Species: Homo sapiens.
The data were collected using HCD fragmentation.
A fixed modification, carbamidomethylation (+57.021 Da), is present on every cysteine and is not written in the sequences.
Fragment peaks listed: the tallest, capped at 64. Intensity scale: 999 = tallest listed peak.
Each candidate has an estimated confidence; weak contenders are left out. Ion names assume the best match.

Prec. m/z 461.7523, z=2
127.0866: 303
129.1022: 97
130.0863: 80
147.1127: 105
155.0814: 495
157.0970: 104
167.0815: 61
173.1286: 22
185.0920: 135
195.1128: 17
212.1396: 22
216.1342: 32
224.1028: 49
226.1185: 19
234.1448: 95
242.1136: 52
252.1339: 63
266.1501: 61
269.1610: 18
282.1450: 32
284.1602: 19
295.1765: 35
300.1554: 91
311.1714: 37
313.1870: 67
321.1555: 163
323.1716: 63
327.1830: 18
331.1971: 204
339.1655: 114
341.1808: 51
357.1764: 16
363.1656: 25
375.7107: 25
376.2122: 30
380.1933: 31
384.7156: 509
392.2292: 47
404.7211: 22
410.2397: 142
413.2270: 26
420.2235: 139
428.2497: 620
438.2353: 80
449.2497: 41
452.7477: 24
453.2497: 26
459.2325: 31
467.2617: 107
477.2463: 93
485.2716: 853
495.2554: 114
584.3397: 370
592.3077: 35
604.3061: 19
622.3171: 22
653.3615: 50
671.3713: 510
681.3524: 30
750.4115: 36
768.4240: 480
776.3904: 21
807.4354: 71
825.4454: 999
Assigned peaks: 147.1127 (y1) | 234.1448 (y2) | 331.1971 (y3) | 428.2497 (y4) | 485.2716 (y5) | 584.3397 (y6) | 671.3713 (y7) | 768.4240 (y8) | 384.7156 (y8 2+) | 825.4454 (y9) | 413.2270 (y9 2+) | 155.0814 (b2) | 252.1339 (b3) | 339.1655 (b4) | 438.2353 (b5) | 495.2554 (b6) | 592.3077 (b7) | 776.3904 (b9) | 129.1022 (y1-H2O) | 130.0863 (y1-NH3) | 216.1342 (y2-H2O) | 313.1870 (y3-H2O) | 410.2397 (y4-H2O) | 467.2617 (y5-H2O) | 284.1602 (y6-NH3 2+) | 653.3615 (y7-H2O) | 327.1830 (y7-H2O 2+) | 750.4115 (y8-H2O) | 375.7107 (y8-H2O 2+) | 807.4354 (y9-H2O) | 321.1555 (b4-H2O) | 420.2235 (b5-H2O) | 477.2463 (b6-H2O) | 127.0866 (a2) | 311.1714 (a4) | 452.7477 (prec-H2O 2+) | 157.0970 (internal VG) | 167.0815 (internal PS-H2O) | 185.0920 (internal PS) | 195.1128 (internal PP) | 224.1028 (internal GPS-H2O) | 242.1136 (internal GPS) | 282.1450 (internal PPS) | 341.1808 (internal GPSV) | 453.2497 (prec-H2O 2+ isotope)
Proposed sequence: PGPSVGPPSK
Confidence in the match: 99%
PTMs: none; Molecular formula: C41H67N11O13; Precursor mass error: -2.1 ppm; Bond coverage: 9 of 9; Organism: Homo sapiens; Residues whose order the peaks leave open: none